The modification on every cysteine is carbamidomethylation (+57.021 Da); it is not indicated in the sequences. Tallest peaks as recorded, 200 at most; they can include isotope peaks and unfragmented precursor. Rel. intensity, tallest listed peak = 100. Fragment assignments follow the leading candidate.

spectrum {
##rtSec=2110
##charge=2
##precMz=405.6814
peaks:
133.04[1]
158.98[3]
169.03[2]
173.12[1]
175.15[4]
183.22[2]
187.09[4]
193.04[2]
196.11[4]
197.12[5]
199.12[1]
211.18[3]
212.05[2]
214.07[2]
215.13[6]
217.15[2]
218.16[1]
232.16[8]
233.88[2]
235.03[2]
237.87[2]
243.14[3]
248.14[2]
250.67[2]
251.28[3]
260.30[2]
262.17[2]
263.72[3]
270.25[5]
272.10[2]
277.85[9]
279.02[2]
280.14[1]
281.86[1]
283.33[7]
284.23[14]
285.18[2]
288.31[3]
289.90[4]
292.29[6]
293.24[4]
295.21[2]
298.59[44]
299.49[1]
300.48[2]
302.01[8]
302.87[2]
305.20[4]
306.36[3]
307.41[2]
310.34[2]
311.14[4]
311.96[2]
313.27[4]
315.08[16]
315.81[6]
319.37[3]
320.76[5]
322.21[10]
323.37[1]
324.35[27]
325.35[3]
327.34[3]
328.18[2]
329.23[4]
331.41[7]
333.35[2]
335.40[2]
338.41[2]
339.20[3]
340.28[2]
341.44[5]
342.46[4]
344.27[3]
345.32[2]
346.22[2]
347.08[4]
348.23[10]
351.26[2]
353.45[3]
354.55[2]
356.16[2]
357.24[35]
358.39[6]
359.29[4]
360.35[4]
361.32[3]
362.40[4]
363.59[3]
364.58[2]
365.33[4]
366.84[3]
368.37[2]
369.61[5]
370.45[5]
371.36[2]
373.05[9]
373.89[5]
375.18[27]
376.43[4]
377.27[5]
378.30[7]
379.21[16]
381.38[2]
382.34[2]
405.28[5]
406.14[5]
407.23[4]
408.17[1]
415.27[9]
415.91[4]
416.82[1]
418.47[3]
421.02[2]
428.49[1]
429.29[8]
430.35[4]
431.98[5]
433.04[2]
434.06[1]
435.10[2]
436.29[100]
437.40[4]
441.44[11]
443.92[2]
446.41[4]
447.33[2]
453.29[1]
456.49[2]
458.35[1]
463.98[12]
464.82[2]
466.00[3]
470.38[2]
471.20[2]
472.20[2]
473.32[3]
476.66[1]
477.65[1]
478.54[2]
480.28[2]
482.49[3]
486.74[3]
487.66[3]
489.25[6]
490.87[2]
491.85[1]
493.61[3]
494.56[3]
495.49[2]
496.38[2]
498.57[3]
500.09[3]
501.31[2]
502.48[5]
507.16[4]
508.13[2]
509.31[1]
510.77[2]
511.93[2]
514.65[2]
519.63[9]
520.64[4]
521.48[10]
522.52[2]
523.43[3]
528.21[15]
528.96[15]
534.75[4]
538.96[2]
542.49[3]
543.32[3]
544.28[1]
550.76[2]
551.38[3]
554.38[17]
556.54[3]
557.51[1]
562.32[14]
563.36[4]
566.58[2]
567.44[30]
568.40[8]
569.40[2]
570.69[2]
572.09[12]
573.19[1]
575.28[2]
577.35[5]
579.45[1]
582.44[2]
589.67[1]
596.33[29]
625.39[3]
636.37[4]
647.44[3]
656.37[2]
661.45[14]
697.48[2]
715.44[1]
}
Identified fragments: 175.15 (y1) | 322.21 (y2) | 379.21 (y3) | 436.29 (y4) | 596.33 (y5) | 298.59 (y5++) | 348.23 (y6++) | 215.13 (b2) | 375.18 (b3) | 489.25 (b5) | 636.37 (b6) | 197.12 (b2-H2O) | 357.24 (b3-H2O) | 358.39 (b3-H2O iso1) | 437.40 (y4 iso1)
Leading candidate: [Formyl]-SVCGGFR
ID confidence: moderate
Other candidates: S[Formyl]VCGGFR, very weak
Positional isomers that this scan does not fully resolve.
Measured neutral mass: 809.348 Da

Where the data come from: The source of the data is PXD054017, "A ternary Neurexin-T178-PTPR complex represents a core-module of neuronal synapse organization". Organisms in this study: Mus musculus and Rattus norvegicus. Conditions of this sample: material: brain membrane fraction; treatment: affinity purification with anti-GBRA1; method: Orbitrap Elite, CID top10. Proteolysis was carried out with trypsin. MS2 fragmentation method: CID. MS2 resolution: low (0.5 m/z tolerance).